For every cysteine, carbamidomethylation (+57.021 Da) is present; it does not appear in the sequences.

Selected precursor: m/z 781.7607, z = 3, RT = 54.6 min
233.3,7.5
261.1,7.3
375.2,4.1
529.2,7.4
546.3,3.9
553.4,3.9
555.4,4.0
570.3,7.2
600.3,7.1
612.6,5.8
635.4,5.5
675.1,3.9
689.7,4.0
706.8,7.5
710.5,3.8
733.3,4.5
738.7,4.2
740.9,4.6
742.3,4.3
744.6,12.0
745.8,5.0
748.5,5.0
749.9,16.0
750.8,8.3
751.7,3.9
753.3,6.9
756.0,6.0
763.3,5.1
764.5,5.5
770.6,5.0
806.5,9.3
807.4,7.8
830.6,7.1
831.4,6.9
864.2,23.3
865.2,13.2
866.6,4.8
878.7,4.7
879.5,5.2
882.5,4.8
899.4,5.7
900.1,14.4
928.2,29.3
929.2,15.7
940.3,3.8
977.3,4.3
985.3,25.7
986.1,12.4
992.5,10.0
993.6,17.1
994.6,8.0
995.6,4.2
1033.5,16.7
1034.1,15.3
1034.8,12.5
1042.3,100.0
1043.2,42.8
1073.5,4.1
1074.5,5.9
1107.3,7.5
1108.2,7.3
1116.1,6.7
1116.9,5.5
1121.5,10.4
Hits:
1) IFNNGADLSGITEENAPLK[Label:13C(6)]LSK[Label:13C(6)] 99%
Chemical formula: C90[13C]12H167N27O35 | Calculated mass: 2342.2520 Da | Intensity explained: 42% | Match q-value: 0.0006 | Neutral mass: 2342.260 Da
Fragment annotation: b(2) 261.1 | b(3) 375.2 | b(5)-NH3 529.2 | b(5) 546.3 | y(14)(2+) 749.9 | y(15)(2+) 806.5 | y(16)(2+) 864.2 | y(8) 882.5 | y(18)(2+) 928.2 | y(19)(2+) 985.3 | y(9)-H2O 993.6 | y(9)-H2O isotope 994.6 | y(20)-H2O(2+) or y(20)-NH3(2+) 1033.5 | y(20)(2+) 1042.3

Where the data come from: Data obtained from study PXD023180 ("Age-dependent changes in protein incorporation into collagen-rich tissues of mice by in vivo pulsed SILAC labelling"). Sample: Mus musculus. Recorded for this sample: treatment: pulsed SILAC heavy lysine diet. Protease for the digest: trypsin. The experiment used CID for fragmentation. Fragments were measured at unit resolution, so match them within 0.5 m/z.